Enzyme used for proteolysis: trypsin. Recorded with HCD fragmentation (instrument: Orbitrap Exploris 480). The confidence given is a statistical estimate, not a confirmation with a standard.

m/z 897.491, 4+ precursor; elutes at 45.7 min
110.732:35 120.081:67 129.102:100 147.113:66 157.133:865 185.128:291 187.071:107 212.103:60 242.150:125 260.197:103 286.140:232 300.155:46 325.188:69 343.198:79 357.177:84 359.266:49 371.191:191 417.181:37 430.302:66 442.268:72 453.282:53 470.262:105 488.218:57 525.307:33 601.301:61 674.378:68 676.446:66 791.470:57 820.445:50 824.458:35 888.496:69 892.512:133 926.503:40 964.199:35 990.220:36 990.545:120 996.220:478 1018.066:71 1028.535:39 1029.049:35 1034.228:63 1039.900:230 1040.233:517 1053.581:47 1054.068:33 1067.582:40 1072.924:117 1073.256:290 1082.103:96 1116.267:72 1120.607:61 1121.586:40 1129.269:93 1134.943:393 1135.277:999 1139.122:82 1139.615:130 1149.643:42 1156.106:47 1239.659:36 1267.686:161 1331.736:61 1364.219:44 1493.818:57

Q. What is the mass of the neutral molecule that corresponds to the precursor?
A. The neutral mass is 3585.935 Da, from (m/z − 1.00728) × 4.

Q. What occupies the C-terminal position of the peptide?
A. Lysine, written K.

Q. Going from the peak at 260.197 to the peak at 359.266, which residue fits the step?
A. Gap: 99.069 | Match: valine (V) | Residue mass: 99.068

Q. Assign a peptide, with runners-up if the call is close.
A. AIGEVMPNLKGSLNGASFRVPTPTGSLTDFVAVLK 99%

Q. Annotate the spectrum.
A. y33^3+ isotope = 1135.28, a2 = 157.13, y30^3+ isotope = 1040.23, y29^3+ = 996.22, y33^3+ = 1134.94, b2 = 185.13, y31^3+ isotope = 1073.26, GEV internal = 286.14, y30^3+ = 1039.90, b4 = 371.19, y25^2+ = 1267.69, y8 = 892.51, y22^2+ isotope = 1139.62, b3 = 242.15, y31^3+ = 1072.92, GE internal = 187.07, b5 = 470.26, y2 = 260.20, y1-H2O = 129.10, y21^2+ = 1082.10, TPTG internal = 357.18, y22^2+ = 1139.12, a4 = 343.20, a5 = 442.27, y19^2+ = 1018.07, PNL internal = 325.19, y13^2+ = 674.38, imm. F = 120.08, y6 = 676.45, y1 = 147.11, y4 = 430.30, b22^2+ = 1120.61, b6 = 601.30, y26^2+ = 1331.74, PN internal = 212.10, y7 = 791.47, y29^2+ = 1493.82, PNLK internal = 453.28, y3 = 359.27, b10 = 1053.58, IGE internal = 300.16, y11 = 1149.64, GEVM internal = 417.18, b25-NH3^2+ = 1239.66

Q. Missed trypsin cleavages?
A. After K10 and R19; 2 in total.

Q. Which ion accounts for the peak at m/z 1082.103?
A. The peak at m/z 1082.103 comes from y21^2+, that is, the last 21 residues (GASFRVPTPTGSLTDFVAVLK), charge 2+.

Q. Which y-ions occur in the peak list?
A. y1, y2, y3, y4, y6, y7, y8, y11, y13, y19, y21, y22, y25, y26, y29, y30, y31 and y33.

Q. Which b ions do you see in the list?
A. b2, b3, b4, b5, b6, b10 and b22.